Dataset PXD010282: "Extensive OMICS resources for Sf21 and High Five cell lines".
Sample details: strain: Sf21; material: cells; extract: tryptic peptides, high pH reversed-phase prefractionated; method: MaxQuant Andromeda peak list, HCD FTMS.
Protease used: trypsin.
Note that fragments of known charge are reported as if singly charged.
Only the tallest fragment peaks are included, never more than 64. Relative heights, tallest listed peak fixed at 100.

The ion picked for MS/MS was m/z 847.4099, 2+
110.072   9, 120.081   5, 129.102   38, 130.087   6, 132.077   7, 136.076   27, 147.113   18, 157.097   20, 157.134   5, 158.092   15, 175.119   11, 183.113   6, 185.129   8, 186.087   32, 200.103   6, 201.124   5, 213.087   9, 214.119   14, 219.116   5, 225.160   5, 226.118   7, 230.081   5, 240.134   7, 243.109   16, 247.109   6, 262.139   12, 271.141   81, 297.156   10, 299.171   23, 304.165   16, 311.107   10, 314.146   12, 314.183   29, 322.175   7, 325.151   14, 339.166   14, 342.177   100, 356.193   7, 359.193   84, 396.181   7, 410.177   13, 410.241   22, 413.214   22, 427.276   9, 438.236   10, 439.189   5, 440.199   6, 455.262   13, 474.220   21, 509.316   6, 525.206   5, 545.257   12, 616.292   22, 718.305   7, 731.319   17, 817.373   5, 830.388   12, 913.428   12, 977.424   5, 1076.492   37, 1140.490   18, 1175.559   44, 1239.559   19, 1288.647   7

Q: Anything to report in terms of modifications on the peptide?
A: Yes - oxidation on M8.

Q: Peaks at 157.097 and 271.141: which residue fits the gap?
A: They sit 114.044 apart, and that matches asparagine (N) (residue mass 114.043).

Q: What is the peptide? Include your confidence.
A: GVNAIVYM[Oxidation]VDAADPDK
Confidence in the match: 99%

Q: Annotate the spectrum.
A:
129.102  a2
130.087  y1-NH3
136.076  immonium Y
147.113  y1
157.097  b2
157.134  internal-AI-CO
158.092  internal-NA-CO
185.129  internal-AI
186.087  internal-NA
213.087  internal-DP
214.119  internal-VN
219.116  internal-M[Oxidation]V-CO
247.109  internal-M[Oxidation]V
262.139  y2
271.141  b3
299.171  internal-NAI
311.107  internal-YM[Oxidation]
314.183  a4
325.151  b4-NH3
342.177  b4
359.193  y3
410.177  internal-VYM[Oxidation]
438.236  b5-NH3
455.262  b5
474.220  y4
545.257  y5
616.292  y6
731.319  y7
830.388  y8
913.428  y9-CH4SO
977.424  y9
1076.492  y10-CH4SO
1140.490  y10
1175.559  y11-CH4SO
1239.559  y11
1288.647  y12-CH4SO

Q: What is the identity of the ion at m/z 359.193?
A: m/z 359.193 represents y3, namely the last 3 residues (PDK), charge 1+.

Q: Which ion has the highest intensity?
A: Ion: b4. m/z: 342.177. Corresponds to the first 4 residues (GVNA), charge 1+.

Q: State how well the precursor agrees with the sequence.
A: The theoretical m/z is 847.4087, which gives an error of +1.4 ppm.

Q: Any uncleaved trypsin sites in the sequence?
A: Missed sites: 0.